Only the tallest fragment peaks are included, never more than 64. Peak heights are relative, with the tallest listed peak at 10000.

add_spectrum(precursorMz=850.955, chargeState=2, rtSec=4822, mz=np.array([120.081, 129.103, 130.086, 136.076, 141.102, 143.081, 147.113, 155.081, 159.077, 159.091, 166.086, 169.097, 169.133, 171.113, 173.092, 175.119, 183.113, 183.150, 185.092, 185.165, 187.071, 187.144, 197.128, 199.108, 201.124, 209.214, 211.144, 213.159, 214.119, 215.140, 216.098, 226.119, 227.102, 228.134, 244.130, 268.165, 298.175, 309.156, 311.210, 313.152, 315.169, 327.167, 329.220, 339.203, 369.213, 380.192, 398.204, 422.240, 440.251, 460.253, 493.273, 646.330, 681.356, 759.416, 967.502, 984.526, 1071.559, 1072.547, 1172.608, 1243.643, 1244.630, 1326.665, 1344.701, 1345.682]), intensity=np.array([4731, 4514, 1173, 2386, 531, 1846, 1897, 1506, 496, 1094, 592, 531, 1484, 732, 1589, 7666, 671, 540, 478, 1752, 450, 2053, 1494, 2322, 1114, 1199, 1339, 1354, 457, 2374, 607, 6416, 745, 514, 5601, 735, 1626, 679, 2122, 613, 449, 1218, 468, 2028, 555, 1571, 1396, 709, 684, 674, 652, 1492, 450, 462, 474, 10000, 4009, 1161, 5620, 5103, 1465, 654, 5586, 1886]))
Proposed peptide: AATITATSPGALWGLDR, 0.99
Modified residues: none; Monoisotopic mass: 1699.8893 Da; Matched intensity: 59%; Cleavages seen: 11 of 16; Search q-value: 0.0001; Protein: Cyclic nucleotide-binding domain-containing protein (PRKAR2B, A0ABI7XAI9); Position in protein: 433-449
Explained peaks: 175.119 y1; 460.253 y4; 646.330 y5; 759.416 y6; 984.526 y9; 1071.559 y10; 1172.608 y11; 1243.643 y12; 1344.701 y13; 143.081 b2; 244.130 b3; 967.502 y9-NH3; 226.119 b3-H2O; 339.203 b4-H2O; 440.251 b5-H2O; 155.081 internal-PG; 171.113 internal-GL; 173.092 internal-AT; 185.092 internal-SP; 187.144 internal-TI-CO; 197.128 internal-TI-H2O; 215.140 internal-TI; 313.152 internal-SPGA; 159.091 immonium W

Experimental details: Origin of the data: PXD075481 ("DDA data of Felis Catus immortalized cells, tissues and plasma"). The specimen is from Felis catus. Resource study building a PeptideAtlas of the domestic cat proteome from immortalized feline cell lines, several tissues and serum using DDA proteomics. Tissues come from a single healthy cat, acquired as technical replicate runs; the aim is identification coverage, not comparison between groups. Experimental condition: material: brain tissue; health: healthy. Digestion: trypsin. These are HCD spectra acquired on Q Exactive HF.